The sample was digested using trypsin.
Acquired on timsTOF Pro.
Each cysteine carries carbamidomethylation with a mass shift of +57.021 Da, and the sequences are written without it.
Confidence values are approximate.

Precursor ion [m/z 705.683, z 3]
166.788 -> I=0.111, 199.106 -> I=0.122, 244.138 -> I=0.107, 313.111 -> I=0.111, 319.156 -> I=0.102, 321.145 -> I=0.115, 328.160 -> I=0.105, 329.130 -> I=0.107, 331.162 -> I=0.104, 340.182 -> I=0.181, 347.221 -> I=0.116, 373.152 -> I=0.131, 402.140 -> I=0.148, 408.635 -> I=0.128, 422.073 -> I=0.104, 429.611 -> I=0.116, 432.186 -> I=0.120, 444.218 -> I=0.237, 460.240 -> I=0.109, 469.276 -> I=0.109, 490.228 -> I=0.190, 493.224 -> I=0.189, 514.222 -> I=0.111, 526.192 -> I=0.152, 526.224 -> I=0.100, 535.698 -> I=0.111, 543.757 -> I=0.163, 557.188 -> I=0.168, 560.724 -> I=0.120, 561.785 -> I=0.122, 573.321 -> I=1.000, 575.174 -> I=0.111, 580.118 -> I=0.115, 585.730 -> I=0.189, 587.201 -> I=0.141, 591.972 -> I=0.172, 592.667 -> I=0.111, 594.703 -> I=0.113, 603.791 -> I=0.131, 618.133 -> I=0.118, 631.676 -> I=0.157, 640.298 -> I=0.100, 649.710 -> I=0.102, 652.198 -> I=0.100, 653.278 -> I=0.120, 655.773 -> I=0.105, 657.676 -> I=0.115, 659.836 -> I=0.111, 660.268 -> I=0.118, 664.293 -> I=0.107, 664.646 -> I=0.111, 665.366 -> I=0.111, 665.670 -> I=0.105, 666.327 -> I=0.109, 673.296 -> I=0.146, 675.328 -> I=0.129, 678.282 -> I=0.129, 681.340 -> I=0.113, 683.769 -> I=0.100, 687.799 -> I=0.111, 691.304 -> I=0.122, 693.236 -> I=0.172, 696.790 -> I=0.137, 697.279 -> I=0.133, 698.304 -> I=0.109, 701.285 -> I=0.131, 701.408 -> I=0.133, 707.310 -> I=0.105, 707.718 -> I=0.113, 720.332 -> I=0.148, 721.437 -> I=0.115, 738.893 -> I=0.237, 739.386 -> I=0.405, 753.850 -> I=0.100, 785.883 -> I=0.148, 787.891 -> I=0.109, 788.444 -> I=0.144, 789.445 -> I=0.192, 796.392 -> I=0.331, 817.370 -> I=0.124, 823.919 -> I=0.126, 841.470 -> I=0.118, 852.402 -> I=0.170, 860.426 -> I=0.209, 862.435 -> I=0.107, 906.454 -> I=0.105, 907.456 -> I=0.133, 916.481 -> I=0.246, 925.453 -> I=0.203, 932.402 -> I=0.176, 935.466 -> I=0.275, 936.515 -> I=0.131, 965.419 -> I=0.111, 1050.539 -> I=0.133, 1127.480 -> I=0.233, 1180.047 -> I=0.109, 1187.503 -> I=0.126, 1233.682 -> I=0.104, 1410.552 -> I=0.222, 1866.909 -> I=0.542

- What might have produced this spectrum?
  TFFGADVNNVDFSKPELSK
Reliability: confident

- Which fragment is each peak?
  328.160 -> internal VNN | 340.182 -> internal PEL | 347.221 -> y_3+ | 573.321 -> y_5+ | 701.408 -> y_6+ | 720.332 -> b_7-H2O+ | 738.893 -> y_13++ | 787.891 -> y_14-NH3++ | 788.444 -> y_7+ | 796.392 -> y_14++ | 860.426 -> y_16++ | 925.453 -> y_17-NH3++ | 1050.539 -> y_9+ | 1866.909 -> y_17+

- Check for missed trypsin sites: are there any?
  No missed cleavages.

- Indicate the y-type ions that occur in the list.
  y3, y5, y6, y7, y9, y13, y14, y16 and y17.

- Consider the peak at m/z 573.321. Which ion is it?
  The peak at m/z 573.321 comes from y_5+, that is, the last 5 residues (PELSK), charge 1+.